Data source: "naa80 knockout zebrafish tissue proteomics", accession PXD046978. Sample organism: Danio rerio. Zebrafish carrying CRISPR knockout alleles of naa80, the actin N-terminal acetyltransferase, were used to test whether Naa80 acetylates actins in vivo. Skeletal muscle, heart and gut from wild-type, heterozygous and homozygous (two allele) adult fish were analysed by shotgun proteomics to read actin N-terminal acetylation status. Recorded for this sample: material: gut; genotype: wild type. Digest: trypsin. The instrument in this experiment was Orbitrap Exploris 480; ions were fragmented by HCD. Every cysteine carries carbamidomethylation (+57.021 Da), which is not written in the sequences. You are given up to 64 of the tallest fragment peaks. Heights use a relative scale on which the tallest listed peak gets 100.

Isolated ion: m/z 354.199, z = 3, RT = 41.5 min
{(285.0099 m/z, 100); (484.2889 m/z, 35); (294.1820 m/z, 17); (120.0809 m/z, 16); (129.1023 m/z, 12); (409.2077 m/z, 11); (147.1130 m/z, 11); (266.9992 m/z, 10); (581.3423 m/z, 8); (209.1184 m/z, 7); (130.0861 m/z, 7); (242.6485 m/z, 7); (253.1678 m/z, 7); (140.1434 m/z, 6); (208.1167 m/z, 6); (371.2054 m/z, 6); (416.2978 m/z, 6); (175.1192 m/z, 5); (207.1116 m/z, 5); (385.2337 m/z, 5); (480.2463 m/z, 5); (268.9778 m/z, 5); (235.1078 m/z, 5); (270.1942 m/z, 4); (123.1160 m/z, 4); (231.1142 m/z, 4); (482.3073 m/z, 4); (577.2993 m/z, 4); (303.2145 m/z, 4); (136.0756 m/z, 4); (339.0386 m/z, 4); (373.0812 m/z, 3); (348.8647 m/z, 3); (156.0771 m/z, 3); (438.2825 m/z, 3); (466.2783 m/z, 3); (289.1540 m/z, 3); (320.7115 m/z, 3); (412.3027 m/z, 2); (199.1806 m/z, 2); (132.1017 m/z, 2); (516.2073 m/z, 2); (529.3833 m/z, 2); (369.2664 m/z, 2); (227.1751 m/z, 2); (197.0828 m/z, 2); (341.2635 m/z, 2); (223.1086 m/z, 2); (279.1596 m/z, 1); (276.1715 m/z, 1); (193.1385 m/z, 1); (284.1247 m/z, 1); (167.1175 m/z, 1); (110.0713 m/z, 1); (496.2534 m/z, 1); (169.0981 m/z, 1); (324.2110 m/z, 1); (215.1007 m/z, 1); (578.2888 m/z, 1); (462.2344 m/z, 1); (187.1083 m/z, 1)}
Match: LRVDPAN[Deamidated]FK
How sure: very strong
Matched intensity: 41%
Bonds covered: 6 of 8
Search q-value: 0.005
Precursor neutral mass: 1059.575 Da
Stretches of unproven order: L1-R2, V3-D4
Annotation:
{(285.0099 m/z, 100) (unknown); (484.2889 m/z, 35) (b4); (294.1820 m/z, 17) (y2); (120.0809 m/z, 16) (imm. F); (129.1023 m/z, 12) (y1-H2O); (409.2077 m/z, 11) (y3); (147.1130 m/z, 11) (y1); (266.9992 m/z, 10) (unknown); (581.3423 m/z, 8) (b5); (209.1184 m/z, 7) (unknown); (130.0861 m/z, 7) (y1-NH3); (242.6485 m/z, 7) (b4(2+)); (253.1678 m/z, 7) (b2-NH3); (140.1434 m/z, 6) (unknown); (208.1167 m/z, 6) (unknown); (371.2054 m/z, 6) (internal-RVD); (416.2978 m/z, 6) (unknown); (175.1192 m/z, 5) (unknown); (207.1116 m/z, 5) (unknown); (385.2337 m/z, 5) (unknown); (480.2463 m/z, 5) (y4); (268.9778 m/z, 5) (unknown); (235.1078 m/z, 5) (unknown); (270.1942 m/z, 4) (b2); (123.1160 m/z, 4) (unknown); (231.1142 m/z, 4) (unknown); (482.3073 m/z, 4) (unknown); (577.2993 m/z, 4) (y5); (303.2145 m/z, 4) (unknown); (136.0756 m/z, 4) (unknown); (339.0386 m/z, 4) (unknown); (373.0812 m/z, 3) (unknown); (348.8647 m/z, 3) (unknown); (156.0771 m/z, 3) (unknown); (438.2825 m/z, 3) (unknown); (466.2783 m/z, 3) (b4-H2O); (289.1540 m/z, 3) (y5(2+)); (320.7115 m/z, 3) (unknown); (412.3027 m/z, 2) (unknown); (199.1806 m/z, 2) (unknown); (132.1017 m/z, 2) (unknown); (516.2073 m/z, 2) (unknown); (529.3833 m/z, 2) (unknown); (369.2664 m/z, 2) (unknown); (227.1751 m/z, 2) (unknown); (197.0828 m/z, 2) (unknown); (341.2635 m/z, 2) (a3); (223.1086 m/z, 2) (unknown); (279.1596 m/z, 1) (unknown); (276.1715 m/z, 1) (y2-H2O); (193.1385 m/z, 1) (unknown); (284.1247 m/z, 1) (internal-DPA); (167.1175 m/z, 1) (unknown); (110.0713 m/z, 1) (unknown); (496.2534 m/z, 1) (unknown); (169.0981 m/z, 1) (unknown); (324.2110 m/z, 1) (unknown); (215.1007 m/z, 1) (unknown); (578.2888 m/z, 1) (unknown); (462.2344 m/z, 1) (y4-H2O); (187.1083 m/z, 1) (unknown)}